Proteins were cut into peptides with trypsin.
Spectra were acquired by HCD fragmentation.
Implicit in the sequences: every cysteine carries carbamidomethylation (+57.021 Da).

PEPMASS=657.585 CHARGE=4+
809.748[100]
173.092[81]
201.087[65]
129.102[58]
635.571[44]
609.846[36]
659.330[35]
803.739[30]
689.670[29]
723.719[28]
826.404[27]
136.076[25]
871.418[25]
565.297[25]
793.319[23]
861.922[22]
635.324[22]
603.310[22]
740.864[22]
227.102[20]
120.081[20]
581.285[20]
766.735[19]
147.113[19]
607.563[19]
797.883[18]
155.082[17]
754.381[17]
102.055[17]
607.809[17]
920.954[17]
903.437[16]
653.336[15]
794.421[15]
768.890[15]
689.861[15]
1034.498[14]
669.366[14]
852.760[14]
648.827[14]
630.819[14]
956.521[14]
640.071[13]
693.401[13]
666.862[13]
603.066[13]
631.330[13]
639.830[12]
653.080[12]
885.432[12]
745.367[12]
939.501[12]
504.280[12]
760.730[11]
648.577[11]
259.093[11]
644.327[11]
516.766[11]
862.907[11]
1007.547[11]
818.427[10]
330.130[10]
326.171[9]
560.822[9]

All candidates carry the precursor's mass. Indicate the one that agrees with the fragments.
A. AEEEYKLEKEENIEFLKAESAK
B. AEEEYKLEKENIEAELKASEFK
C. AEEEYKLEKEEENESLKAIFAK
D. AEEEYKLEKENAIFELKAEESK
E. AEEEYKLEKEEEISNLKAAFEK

E

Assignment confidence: 99%
Ions assigned:
| m/z | ion |
|---|---|
| 147.113 | y1 |
| 565.297 | y5 |
| 693.401 | y6 |
| 1007.547 | y9 |
| 504.280 | y9²⁺ |
| 560.822 | y10²⁺ |
| 689.861 | y12²⁺ |
| 754.381 | y13²⁺ |
| 818.427 | y14²⁺ |
| 939.501 | y16²⁺ |
| 669.366 | y17³⁺ |
| 723.719 | y18³⁺ |
| 766.735 | y19³⁺ |
| 809.748 | y20³⁺ |
| 607.563 | y20⁴⁺ |
| 852.760 | y21³⁺ |
| 201.087 | b2 |
| 330.130 | b3 |
| 129.102 | y1-H2O |
| 173.092 | a2 |
| 653.080 | precursor-H2O⁴⁺ |
| 259.093 | internal EE |
| 102.055 | E immonium |
| 120.081 | F immonium |
| 136.076 | Y immonium |
| 607.809 | y20⁴⁺ iso1 |
| 653.336 | precursor-H2O⁴⁺ iso1 |